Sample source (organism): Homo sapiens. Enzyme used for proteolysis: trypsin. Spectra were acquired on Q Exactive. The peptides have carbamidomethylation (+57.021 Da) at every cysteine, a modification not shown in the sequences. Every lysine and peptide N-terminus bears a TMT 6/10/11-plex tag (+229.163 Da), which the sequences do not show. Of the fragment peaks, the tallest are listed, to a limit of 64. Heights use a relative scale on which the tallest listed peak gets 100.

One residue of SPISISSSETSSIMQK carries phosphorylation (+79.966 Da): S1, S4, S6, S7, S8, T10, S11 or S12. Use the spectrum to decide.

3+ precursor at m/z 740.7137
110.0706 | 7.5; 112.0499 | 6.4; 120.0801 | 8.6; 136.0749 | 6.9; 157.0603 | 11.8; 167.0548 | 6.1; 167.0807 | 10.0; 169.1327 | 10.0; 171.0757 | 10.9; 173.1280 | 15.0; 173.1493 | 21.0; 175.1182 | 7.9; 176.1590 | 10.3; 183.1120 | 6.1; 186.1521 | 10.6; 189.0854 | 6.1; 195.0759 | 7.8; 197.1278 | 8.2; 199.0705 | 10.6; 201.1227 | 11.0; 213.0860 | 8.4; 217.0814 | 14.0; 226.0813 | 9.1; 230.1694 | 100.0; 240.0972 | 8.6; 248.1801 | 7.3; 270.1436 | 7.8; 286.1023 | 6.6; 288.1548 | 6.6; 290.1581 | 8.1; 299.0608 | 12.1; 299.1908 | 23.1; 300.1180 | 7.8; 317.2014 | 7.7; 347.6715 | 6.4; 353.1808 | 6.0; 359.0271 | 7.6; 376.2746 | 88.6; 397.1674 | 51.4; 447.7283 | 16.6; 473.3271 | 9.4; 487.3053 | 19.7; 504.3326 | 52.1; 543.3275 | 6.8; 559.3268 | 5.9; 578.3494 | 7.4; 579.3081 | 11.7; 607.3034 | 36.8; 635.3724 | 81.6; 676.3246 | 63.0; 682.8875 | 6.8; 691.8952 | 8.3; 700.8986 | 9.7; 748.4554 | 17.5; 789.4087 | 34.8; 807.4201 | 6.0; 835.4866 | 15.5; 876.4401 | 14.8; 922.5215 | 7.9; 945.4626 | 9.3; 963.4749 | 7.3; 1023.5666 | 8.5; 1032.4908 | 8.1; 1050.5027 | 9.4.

S1 is the modified position, so the peptide reads S(+79.97)PISISSSETSSIMQK. The modification must be on S1, not on S4, to fit b1 at 397.1674 and b3 at 607.3034. The ions b1 at 397.1674, b3 at 607.3034 and b5 at 807.4201 fit S1 and not S6. Looking at b1 at 397.1674, b3 at 607.3034 and b5 at 807.4201, the match is with S1, not with S7.

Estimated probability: 99%
Matched peaks: 376.27 is y1 +K; 504.33 is y2 +Q; 635.37 is y3 +M; 748.46 is y4 +I; 835.49 is y5 +S; 922.52 is y6 +S; 1023.57 is y7 +T; 397.17 is b1 +S(+79.97); 607.30 is b3 +PI; 807.42 is b5 +SI; 487.31 is y2-NH3; 676.32 is b4-H2O; 789.41 is b5-H2O; 876.44 is b6-H2O; 963.47 is b7-H2O; 1050.50 is b8-H2O; 579.31 is a3; 171.08 is int TS-H2O; 173.13 is int IS-CO; 183.11 is int IS-H2O; 189.09 is int TS; 199.07 is int SE-H2O; 201.12 is int IS; 217.08 is int SE; 270.14 is int SIS-H2O; 288.15 is int SIS; 230.17 is intact tag